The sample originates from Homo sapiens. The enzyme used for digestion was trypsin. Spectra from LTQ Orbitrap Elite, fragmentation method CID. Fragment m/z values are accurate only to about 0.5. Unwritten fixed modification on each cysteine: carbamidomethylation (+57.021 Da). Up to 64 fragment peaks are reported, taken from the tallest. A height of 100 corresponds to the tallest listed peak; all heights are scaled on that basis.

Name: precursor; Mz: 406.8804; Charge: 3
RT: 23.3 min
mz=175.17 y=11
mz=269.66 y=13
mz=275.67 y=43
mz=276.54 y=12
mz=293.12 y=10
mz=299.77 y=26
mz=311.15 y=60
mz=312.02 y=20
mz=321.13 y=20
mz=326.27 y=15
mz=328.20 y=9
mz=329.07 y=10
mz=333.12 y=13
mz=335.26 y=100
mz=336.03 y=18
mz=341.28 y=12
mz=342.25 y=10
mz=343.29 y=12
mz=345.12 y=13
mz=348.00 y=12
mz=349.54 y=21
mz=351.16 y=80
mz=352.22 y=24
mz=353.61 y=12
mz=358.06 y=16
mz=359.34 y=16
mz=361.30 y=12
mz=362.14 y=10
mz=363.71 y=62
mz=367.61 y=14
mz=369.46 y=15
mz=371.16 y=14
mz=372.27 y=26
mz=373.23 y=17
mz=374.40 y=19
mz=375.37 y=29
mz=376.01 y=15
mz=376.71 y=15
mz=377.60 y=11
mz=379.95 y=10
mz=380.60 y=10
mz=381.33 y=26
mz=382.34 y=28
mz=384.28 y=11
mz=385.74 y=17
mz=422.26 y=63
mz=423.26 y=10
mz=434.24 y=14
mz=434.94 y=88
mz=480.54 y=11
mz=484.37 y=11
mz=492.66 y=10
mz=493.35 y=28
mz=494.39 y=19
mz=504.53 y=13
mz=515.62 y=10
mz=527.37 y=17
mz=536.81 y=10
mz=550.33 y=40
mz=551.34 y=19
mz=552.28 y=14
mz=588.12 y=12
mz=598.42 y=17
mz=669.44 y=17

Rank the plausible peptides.
LRGEAAAGAAGM(+15.99)K, probability 99%

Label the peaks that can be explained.
y3	351.16
y4	422.26
y5	493.35
y6	550.33
y6++	275.67
y7++	311.15
y9++	382.34
b5	527.37
b6	598.42
b6++	299.77
b7	669.44
b7++	335.26
b8++	363.71
b10++	434.94
b12++	536.81
y3 iso1	352.22
y4 iso1	423.26
y6 iso1	551.34